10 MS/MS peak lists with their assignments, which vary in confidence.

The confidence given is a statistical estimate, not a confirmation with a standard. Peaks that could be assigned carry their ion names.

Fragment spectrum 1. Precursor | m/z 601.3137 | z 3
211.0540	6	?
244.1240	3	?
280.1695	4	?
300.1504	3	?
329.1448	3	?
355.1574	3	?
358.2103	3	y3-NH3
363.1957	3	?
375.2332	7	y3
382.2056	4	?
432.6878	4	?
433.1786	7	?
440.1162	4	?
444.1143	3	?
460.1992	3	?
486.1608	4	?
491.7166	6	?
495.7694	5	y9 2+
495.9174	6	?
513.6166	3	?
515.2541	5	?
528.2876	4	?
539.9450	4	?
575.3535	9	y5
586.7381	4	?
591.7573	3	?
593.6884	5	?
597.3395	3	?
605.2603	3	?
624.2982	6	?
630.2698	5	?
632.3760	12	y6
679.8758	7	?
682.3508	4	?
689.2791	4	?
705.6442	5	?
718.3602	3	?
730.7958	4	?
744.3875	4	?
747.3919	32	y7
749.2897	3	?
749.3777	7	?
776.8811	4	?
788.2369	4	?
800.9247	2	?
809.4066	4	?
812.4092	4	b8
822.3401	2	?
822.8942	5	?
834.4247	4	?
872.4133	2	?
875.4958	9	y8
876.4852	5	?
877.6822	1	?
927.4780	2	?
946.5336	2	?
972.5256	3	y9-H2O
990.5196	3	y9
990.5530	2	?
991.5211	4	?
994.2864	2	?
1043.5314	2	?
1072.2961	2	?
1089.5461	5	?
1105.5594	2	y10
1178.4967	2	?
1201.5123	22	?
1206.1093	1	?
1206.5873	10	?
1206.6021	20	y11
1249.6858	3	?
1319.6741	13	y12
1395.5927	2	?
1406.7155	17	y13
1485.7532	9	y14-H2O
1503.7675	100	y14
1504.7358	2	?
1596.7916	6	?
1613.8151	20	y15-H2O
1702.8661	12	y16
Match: VAQPSITDN(+0.98)KDGTVTVR
Estimated probability: 0.98

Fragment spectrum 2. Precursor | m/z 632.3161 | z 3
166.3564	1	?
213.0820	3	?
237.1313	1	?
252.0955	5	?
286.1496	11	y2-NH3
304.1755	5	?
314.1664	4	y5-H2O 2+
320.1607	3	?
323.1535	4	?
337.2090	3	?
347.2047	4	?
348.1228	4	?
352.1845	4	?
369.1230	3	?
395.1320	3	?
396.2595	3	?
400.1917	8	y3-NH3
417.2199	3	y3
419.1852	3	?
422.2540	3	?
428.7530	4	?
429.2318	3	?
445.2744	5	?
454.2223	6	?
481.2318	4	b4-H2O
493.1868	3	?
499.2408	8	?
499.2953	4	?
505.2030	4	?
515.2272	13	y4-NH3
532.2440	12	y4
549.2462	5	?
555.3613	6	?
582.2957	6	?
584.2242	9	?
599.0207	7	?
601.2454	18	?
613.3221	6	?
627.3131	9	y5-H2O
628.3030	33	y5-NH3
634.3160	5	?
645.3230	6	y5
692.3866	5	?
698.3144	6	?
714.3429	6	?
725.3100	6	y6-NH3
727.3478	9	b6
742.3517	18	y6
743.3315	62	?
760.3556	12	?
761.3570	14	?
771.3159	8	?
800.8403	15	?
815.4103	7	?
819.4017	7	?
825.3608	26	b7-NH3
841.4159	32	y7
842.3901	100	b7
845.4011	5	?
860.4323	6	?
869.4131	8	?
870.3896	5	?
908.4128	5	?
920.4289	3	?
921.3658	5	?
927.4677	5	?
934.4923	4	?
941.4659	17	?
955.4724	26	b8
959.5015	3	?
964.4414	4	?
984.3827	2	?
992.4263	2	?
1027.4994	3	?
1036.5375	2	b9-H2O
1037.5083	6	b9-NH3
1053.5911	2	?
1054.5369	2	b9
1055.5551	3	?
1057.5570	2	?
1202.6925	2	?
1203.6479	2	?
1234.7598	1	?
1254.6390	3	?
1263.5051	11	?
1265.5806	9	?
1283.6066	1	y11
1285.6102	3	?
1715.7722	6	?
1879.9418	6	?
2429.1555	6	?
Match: LQQELDDLVVD(-18.01)LDNQR
Estimated probability: 0.85

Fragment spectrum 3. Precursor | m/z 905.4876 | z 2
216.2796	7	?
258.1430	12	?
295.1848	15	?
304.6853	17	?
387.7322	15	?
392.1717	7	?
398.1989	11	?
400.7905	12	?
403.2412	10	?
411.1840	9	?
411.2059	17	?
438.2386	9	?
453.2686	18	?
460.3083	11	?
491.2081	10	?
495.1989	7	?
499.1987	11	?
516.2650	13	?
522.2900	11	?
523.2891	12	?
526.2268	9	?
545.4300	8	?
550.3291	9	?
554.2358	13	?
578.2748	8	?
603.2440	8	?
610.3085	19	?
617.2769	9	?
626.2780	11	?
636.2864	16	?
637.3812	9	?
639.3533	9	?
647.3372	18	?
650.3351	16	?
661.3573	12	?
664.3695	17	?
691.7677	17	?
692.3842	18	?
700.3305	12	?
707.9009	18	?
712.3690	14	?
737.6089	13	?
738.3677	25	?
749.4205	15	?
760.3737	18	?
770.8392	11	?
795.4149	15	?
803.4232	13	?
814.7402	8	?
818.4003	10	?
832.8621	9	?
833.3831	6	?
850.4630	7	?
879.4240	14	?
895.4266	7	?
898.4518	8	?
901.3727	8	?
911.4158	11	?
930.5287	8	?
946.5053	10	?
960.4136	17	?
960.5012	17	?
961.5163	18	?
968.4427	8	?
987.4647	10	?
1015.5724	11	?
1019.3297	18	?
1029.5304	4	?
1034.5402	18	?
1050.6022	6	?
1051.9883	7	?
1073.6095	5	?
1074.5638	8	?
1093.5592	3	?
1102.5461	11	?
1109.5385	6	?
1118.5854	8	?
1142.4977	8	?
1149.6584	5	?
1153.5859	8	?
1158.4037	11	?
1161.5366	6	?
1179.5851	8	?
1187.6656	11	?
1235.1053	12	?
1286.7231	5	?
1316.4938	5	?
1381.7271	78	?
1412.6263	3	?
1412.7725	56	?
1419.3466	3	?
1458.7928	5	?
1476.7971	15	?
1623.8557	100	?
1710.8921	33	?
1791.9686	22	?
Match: unidentified

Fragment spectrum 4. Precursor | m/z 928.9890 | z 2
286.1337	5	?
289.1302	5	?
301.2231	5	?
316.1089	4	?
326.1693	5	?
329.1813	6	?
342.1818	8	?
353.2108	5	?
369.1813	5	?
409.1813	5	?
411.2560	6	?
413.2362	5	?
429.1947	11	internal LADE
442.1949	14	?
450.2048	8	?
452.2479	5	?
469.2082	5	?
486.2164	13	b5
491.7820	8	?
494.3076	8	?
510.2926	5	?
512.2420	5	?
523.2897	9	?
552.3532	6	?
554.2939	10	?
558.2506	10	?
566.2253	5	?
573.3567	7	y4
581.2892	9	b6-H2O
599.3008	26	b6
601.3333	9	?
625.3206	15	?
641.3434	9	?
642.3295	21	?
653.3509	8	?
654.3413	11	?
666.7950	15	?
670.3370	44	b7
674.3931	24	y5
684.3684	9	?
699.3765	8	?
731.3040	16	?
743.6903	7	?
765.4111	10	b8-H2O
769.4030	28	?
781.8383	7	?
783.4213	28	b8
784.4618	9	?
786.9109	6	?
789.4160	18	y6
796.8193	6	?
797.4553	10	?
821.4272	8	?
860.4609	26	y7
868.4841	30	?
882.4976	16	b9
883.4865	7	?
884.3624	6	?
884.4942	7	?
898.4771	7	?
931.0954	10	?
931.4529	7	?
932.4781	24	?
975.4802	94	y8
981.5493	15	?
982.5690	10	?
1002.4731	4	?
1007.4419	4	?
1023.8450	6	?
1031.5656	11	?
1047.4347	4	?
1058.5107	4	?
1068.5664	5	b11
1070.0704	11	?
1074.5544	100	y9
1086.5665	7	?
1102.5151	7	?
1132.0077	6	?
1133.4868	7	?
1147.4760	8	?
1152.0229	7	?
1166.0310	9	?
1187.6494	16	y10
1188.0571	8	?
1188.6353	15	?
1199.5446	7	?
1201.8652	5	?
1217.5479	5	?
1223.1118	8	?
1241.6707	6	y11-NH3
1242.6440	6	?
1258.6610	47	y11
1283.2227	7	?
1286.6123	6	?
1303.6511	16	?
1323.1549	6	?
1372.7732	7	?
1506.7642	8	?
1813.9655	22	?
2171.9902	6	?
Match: GLADELALVDADTNK(+43.01)LR
Estimated probability: 0.90

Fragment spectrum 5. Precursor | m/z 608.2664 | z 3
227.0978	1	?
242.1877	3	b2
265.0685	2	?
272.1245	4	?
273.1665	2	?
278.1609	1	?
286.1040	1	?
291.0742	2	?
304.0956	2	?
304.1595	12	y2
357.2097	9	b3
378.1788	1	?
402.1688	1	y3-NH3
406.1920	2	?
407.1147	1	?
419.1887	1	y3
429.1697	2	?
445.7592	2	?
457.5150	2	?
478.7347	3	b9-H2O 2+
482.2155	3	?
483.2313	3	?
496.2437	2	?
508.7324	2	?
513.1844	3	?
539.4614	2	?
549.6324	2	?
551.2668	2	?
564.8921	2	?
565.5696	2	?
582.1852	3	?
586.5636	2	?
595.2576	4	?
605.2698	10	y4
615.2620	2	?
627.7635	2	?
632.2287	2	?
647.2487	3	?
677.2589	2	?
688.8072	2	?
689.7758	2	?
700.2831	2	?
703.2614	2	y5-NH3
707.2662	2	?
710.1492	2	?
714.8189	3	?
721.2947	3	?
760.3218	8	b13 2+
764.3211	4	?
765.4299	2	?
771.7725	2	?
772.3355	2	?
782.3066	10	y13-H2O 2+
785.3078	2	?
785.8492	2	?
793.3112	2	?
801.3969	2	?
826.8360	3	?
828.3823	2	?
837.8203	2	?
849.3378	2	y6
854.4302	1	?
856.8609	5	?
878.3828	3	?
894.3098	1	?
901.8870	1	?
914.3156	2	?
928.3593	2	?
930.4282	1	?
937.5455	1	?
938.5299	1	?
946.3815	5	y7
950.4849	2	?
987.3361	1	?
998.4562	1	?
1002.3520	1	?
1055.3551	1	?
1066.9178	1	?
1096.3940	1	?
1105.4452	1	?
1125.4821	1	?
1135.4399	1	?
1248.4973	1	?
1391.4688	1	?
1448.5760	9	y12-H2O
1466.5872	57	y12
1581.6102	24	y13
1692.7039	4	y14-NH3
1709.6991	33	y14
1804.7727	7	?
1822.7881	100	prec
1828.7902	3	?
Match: IKDPDAAKPEDWDER + a calcium ion in place of two protons (+37.947 Da) (site open)
Estimated probability: 0.90

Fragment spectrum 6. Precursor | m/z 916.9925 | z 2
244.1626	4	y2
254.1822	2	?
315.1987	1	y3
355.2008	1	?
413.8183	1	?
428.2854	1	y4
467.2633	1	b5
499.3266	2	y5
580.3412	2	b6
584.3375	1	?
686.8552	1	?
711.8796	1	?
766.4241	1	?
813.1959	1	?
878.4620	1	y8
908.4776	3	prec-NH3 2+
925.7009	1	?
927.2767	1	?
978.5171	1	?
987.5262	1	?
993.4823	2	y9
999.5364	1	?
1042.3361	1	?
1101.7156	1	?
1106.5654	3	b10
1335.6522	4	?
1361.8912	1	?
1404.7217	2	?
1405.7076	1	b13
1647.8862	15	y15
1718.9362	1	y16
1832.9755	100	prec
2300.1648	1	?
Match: NAPAIIFIDELDAIAPK with a sodium ion in place of a proton (+21.982 Da); the site is not settled
Estimated probability: 0.90

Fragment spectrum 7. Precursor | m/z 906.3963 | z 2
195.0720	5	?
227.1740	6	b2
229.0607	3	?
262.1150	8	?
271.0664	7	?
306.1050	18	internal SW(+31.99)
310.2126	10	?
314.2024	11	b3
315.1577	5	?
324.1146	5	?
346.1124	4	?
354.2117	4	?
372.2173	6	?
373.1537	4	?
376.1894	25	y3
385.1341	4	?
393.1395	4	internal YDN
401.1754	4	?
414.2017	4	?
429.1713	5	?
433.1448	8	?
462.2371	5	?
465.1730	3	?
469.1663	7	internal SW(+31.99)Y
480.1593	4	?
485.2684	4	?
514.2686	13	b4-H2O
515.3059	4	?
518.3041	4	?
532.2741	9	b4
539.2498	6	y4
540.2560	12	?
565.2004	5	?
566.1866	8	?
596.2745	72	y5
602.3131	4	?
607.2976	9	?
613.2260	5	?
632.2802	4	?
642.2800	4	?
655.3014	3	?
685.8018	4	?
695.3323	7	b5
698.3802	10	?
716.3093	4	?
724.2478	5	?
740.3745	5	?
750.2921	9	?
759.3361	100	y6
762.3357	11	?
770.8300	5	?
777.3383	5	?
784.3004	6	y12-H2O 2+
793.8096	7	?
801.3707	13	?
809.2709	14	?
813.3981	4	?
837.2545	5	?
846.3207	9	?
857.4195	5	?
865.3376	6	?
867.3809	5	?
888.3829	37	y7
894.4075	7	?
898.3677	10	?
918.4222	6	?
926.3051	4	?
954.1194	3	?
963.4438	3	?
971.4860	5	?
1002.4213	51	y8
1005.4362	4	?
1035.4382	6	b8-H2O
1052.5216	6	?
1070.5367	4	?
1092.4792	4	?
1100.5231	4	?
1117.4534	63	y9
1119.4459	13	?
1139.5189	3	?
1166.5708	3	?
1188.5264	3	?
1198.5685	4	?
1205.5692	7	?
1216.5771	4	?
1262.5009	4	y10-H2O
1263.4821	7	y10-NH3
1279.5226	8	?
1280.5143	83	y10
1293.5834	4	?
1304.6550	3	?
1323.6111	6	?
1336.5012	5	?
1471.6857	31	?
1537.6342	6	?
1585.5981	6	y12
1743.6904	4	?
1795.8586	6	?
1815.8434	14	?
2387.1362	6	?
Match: LISW(+31.99)YDNEYGYSNR
Estimated probability: 0.90

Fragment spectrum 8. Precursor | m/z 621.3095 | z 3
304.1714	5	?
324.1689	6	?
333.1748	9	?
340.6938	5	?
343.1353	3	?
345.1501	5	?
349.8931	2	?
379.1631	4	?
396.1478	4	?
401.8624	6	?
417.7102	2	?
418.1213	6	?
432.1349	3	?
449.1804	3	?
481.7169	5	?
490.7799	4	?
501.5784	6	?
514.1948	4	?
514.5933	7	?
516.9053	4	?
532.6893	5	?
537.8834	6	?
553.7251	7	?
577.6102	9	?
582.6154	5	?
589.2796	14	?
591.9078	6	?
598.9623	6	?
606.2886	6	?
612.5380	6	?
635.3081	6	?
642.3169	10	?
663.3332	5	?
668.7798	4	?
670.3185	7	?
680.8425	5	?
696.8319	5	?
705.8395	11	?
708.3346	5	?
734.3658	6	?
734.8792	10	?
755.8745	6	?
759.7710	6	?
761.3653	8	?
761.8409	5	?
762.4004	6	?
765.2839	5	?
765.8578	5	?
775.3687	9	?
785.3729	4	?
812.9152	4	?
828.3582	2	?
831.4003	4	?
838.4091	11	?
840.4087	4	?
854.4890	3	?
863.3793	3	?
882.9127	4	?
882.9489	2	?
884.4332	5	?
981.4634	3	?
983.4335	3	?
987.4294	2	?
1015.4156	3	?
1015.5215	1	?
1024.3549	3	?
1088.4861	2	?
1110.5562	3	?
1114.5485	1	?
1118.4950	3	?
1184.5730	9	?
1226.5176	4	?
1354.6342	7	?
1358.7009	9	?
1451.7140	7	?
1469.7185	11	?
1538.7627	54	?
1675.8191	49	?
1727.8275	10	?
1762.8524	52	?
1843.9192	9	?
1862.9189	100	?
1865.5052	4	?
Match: none found

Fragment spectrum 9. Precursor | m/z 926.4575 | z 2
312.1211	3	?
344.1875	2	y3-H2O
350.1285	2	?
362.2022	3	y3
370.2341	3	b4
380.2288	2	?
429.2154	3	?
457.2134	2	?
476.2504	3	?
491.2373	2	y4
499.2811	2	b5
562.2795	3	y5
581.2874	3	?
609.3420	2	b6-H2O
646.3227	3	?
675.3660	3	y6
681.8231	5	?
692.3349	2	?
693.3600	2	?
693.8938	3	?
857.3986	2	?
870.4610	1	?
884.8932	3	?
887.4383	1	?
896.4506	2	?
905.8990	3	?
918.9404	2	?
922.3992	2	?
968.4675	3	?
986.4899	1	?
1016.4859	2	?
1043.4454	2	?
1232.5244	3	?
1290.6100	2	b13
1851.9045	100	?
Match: KAGLEQGSDAGYLAESQK
Estimated probability: 0.90

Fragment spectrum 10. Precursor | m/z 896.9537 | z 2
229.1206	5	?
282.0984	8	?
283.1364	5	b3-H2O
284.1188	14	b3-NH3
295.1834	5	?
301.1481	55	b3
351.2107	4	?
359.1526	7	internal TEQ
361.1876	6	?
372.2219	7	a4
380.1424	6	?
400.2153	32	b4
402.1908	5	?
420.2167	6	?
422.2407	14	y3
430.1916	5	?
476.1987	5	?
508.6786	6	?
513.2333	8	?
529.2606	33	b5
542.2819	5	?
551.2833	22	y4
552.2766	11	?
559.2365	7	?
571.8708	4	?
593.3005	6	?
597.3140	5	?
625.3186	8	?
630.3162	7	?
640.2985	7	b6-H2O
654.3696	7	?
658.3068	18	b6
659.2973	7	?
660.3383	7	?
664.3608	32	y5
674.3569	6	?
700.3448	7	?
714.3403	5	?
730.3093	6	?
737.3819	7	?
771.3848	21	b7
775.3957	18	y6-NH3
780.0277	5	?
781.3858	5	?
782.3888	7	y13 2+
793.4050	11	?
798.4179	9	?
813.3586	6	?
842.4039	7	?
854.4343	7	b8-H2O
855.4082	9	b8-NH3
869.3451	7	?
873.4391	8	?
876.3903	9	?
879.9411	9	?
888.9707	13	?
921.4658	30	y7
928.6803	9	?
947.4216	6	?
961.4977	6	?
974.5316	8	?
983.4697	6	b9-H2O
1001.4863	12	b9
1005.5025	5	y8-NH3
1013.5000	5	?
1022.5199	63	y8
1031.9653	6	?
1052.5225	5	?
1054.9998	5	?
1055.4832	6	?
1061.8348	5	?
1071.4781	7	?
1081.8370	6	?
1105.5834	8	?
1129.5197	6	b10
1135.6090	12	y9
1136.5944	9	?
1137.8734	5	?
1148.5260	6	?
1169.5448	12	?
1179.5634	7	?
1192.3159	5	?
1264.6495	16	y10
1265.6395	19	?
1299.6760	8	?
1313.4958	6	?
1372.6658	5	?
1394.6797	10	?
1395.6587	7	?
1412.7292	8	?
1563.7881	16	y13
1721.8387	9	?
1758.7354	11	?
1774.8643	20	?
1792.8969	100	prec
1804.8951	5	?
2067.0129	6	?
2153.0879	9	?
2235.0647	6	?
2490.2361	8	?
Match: TQAVEELTEQLEQFK
Estimated probability: 0.99

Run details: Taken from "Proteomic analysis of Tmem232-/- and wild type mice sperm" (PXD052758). The sample was sourced from Mus musculus. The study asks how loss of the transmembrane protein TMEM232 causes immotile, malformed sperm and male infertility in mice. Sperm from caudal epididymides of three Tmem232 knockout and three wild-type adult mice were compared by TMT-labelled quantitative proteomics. Digestion enzyme: trypsin. Recorded on timsTOF Pro. These are deconvoluted peaks, so an ion of higher charge, the precursor included, can appear at its 1+ m/z.